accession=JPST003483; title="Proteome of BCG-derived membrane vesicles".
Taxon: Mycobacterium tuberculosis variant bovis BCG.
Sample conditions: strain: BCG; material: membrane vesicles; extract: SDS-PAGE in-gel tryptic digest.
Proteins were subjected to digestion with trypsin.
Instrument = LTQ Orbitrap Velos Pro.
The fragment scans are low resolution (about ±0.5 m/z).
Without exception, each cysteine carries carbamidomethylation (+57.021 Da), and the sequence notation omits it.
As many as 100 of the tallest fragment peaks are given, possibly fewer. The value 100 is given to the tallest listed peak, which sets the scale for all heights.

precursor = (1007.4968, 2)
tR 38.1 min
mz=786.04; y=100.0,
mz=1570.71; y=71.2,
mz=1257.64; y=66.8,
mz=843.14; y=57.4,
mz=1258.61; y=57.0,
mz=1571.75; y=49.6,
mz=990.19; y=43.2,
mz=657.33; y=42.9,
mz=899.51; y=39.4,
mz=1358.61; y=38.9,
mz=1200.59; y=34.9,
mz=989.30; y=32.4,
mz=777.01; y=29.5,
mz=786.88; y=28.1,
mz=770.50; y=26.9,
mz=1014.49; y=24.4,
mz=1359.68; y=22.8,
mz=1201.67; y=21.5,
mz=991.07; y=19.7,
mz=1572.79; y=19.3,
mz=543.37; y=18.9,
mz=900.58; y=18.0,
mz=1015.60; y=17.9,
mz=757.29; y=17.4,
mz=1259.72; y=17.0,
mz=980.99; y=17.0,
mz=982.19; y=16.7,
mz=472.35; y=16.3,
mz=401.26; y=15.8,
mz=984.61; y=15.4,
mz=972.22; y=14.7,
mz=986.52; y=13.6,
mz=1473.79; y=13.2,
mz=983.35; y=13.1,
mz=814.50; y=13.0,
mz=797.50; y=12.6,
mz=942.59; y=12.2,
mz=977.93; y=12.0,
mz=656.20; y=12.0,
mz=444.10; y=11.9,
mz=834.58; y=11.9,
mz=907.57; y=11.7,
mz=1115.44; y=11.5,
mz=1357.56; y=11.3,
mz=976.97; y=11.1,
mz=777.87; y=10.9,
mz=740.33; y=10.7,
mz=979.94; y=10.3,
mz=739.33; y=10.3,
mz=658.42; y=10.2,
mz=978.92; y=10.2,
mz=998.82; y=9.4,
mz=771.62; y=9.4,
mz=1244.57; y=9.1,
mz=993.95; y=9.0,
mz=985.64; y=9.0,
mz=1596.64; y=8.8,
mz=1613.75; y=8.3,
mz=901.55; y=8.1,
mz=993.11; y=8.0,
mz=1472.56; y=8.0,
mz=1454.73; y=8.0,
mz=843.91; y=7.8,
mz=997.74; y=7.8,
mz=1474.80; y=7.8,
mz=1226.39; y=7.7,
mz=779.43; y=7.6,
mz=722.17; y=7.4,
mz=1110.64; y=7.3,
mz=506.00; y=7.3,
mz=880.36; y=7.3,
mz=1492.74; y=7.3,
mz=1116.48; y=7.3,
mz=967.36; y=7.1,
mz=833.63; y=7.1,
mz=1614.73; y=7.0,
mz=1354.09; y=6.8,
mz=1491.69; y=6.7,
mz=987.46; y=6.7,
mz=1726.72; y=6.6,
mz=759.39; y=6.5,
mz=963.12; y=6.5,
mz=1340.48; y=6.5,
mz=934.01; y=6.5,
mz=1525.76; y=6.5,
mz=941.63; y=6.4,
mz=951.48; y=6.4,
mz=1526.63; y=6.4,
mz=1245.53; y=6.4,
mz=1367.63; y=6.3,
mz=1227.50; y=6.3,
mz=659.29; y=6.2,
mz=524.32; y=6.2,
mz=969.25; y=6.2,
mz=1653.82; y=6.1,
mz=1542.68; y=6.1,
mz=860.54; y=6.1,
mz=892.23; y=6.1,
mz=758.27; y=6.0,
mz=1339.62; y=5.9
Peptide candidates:
1) LSENPDTGWDELNAALLR, probability 0.99
Modified residues: none; Elemental formula: C87H136N24O31; Calculated mass: 2012.9803 Da; Mass error: -0.6 ppm; Explained intensity: 63%; Bonds covered: 15 of 17; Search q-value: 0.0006; Protein: Bifunctional glutamine synthetase adenylyltransferase/adenylyl-removing enzyme (glnE, P9WN27); Protein positions: 66-83; Measured neutral mass: 2012.979 Da; Order not fixed by the main ion series: L1-S2, L17-R18
Marked peaks: 401.26 is y3, 472.35 is y4, 543.37 is y5, 657.33 is y6, 770.50 is y7, 899.51 is y8, 1014.49 is y9, 1200.59 is y10, 1257.64 is y11, 1358.61 is y12, 1473.79 is y13, 1570.71 is y14, 786.04 is y14^2, 843.14 is y15^2, 907.57 is y16^2, 444.10 is b4, 656.20 is b6, 757.29 is b7, 1115.44 is b10, 1244.57 is b11, 1357.56 is b12, 1542.68 is b14, 1613.75 is b15, 1726.72 is b16, 777.01 is y14-18^2, 524.32 is b5-17, 739.33 is b7-18, 740.33 is b7-17, 1226.39 is b11-18, 1339.62 is b12-18, 1340.48 is b12-17, 1596.64 is b15-17, 658.42 is y6 iso1, 758.27 is b7 iso1, 771.62 is y7 iso1, 900.58 is y8 iso1, 1015.60 is y9 iso1, 1116.48 is b10 iso1, 1201.67 is y10 iso1, 1245.53 is b11 iso1, 1258.61 is y11 iso1, 1359.68 is y12 iso1, 1474.80 is y13 iso1, 1571.75 is y14 iso1, 1614.73 is b15 iso1